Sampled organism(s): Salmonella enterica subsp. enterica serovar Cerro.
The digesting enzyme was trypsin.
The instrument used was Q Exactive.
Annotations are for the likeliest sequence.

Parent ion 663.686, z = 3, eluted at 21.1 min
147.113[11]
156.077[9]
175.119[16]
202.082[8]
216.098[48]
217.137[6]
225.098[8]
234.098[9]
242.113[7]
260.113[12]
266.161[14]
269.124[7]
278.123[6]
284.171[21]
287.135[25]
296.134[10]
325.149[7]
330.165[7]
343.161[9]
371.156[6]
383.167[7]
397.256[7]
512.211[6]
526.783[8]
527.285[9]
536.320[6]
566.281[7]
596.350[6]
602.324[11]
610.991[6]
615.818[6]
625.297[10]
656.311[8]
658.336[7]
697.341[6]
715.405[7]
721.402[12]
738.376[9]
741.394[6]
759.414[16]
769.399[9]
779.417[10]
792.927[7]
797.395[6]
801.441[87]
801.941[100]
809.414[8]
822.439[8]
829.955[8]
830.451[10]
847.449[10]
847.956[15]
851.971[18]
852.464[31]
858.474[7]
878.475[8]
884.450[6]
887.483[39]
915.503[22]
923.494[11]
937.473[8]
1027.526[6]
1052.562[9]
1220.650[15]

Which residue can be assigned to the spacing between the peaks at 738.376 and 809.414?
Delta = 71.038; match: alanine (A) (residue mass 71.037).

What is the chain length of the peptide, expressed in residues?
A total of 18 residues.

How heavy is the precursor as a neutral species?
The value is 1988.036 Da, the product of (m/z − 1.00728) and 3.

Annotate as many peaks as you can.
147.113 is y1; 266.161 is y2-H2O; 278.123 is b3-H2O; 284.171 is y2; 296.134 is b3; 330.165 is internal SEL; 383.167 is b4; 397.256 is y3; 512.211 is b5; 526.783 is y9++; 527.285 is y9++ iso1; 566.281 is b11++; 596.350 is y5; 610.991 is y16+++; 615.818 is b12++; 625.297 is b6; 697.341 is b13++; 738.376 is b7; 759.414 is y6; 809.414 is b8; 847.449 is y15++; 847.956 is y15++ iso1; 858.474 is y7; 915.503 is y8; 937.473 is b9; 1052.562 is y9

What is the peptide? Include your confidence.
GTHSELLAQHGVYAQLHK
Confidence in the match: 0.90
Other candidates: -